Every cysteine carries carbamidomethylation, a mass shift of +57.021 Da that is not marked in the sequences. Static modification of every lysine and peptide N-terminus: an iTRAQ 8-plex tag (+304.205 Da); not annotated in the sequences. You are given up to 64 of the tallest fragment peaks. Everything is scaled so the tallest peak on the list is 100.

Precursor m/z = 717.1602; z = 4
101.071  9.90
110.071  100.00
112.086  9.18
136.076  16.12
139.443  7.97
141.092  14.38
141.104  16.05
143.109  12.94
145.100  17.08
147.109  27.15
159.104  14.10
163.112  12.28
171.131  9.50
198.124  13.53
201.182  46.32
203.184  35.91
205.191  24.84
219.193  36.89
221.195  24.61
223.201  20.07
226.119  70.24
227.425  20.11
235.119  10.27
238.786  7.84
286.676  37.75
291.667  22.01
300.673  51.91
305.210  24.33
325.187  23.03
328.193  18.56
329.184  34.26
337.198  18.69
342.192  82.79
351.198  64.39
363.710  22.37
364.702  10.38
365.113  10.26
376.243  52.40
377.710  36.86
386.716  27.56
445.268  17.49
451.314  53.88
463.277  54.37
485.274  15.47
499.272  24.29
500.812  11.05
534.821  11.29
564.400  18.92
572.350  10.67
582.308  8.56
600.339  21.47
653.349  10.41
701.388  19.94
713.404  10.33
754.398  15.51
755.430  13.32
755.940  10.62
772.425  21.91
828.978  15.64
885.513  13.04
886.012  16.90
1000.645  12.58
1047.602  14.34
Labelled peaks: 110.071 = immonium H, 342.192 = b4-H2O++, 226.119 = PQ internal, 351.198 = b4++, 463.277 = b2, 451.314 = y1, 300.673 = b3++, 377.710 = b5-H2O++, 386.716 = b5++, 305.210 = tag ion, 499.272 = b7++, 325.187 = PQV internal, 291.667 = b3-H2O++, 772.425 = b5, 600.339 = b3, 701.388 = b4, 564.400 = y2, 445.268 = b2-H2O, 886.012 = y12++ M+1, 828.978 = y11++, 1047.602 = y15++, 198.124 = PQ-CO internal, 755.430 = y10++, 885.513 = y12++, 1000.645 = y6, 572.350 = a3, 101.071 = immonium Q, 112.086 = immonium R-NH3
Potential peptides:
- ASHTAPQVLFSHREPPLELK	near certain, 99%
Elemental formula: C116[13C]14H209N35[15N]2O35
Calculated monoisotopic mass: 2864.6122 Da
Mass error: -0.2 ppm
Explained intensity: 56%
Bonds covered: 11 of 19
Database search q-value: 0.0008

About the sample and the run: Sample: Capra hircus. Sample details: strain: Anhui white goat; material: ovary; itraq mix: prepubertal and pubertal ovaries. For digestion, trypsin was used. Instrument: Q Exactive HF.